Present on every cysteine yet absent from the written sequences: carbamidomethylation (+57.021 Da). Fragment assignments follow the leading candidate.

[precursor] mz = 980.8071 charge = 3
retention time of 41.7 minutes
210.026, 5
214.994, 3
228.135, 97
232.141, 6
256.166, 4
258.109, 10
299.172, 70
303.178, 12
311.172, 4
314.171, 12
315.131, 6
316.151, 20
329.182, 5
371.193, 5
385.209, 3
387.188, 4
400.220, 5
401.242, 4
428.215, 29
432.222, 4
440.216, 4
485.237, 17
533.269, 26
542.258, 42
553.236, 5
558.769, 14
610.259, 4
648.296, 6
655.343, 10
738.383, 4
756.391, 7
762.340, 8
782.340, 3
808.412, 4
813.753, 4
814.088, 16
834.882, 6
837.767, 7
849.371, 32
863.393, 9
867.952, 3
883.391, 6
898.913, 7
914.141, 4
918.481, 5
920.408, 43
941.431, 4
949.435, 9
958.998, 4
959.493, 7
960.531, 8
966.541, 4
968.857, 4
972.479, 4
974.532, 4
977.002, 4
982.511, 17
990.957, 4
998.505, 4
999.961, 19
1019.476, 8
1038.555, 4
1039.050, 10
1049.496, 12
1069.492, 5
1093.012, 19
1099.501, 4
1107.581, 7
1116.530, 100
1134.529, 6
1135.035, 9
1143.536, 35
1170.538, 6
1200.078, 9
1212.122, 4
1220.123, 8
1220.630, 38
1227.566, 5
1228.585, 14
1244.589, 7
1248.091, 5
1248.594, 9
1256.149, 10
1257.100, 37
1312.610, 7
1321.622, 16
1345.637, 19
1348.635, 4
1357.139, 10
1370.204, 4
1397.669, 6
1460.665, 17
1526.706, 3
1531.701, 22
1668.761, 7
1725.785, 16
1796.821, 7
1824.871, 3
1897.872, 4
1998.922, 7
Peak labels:
| m/z | ion |
|---|---|
| 228.14 | b(2) |
| 232.14 | y(2) |
| 258.11 | AEG internal |
| 299.17 | b(3) |
| 303.18 | y(3) |
| 314.17 | LAE internal |
| 315.13 | AEGG internal |
| 329.18 | GGLT internal |
| 371.19 | LAEG internal |
| 400.22 | a(4) |
| 401.24 | LTSV internal |
| 428.22 | b(4) |
| 432.22 | y(4) |
| 485.24 | b(5) |
| 533.27 | y(5) |
| 542.26 | b(6) |
| 558.77 | y(11)++ |
| 648.30 | y(6) |
| 655.34 | b(7) |
| 738.38 | b(8)-H2O |
| 756.39 | b(8) |
| 762.34 | y(7) |
| 834.88 | y(16)++ |
| 849.37 | y(8) |
| 863.39 | y(17)++ |
| 898.91 | y(18)++ |
| 920.41 | y(9) |
| 949.44 | y(19)++ |
| 990.96 | y(20)-H2O++ |
| 999.96 | y(20)++ |
| 1019.48 | y(10) |
| 1049.50 | y(21)++ |
| 1093.01 | y(22)++ |
| 1099.50 | y(11)-NH3 |
| 1116.53 | y(11) |
| 1134.53 | y(23)-H2O++ |
| 1135.04 | y(23)-H2O++ isotope |
| 1143.54 | y(23)++ |
| 1200.08 | y(24)++ |
| 1227.57 | y(12)-NH3 |
| 1228.59 | y(25)++ |
| 1244.59 | y(12) |
| 1248.09 | y(26)-H2O++ |
| 1248.59 | y(26)-NH3++ |
| 1257.10 | y(26)++ |
| 1312.61 | y(27)-H2O++ |
| 1321.62 | y(27)++ |
| 1345.64 | y(13) |
| 1348.64 | y(28)-NH3++ |
| 1357.14 | y(28)++ |
| 1460.67 | y(14) |
| 1531.70 | y(15) |
| 1668.76 | y(16) |
| 1725.79 | y(17) |
| 1796.82 | y(18) |
| 1824.87 | b(19) |
| 1897.87 | y(19) |
| 1998.92 | y(20) |
Leading candidate: (carb)-ALAEGGLTSVTTAGHADTQPVASNDTEAGR, 90%
Modifications: carbamylation on the N-terminus
Chemical formula: C119H194N38O49
Monoisotopic mass: 2939.3857 Da
Precursor mass error: +4.7 ppm
Share of listed intensity explained: 77%
Bond coverage: 27 of 29
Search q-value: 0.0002
Source protein: Putative Outer membrane protein, OmpA/MotB family (NITINOP_3176, A0A0S4L0I5)
Residues: 264-293
Measured neutral mass: 2939.399 Da
Order not fixed by the main ion series: A1-L2, G29-R30

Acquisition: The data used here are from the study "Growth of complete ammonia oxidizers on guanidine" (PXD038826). The biological material was derived from Candidatus Nitrospira inopinata. Proteins were digested with trypsin. Mass spectrometer Q Exactive HF, fragmentation HCD.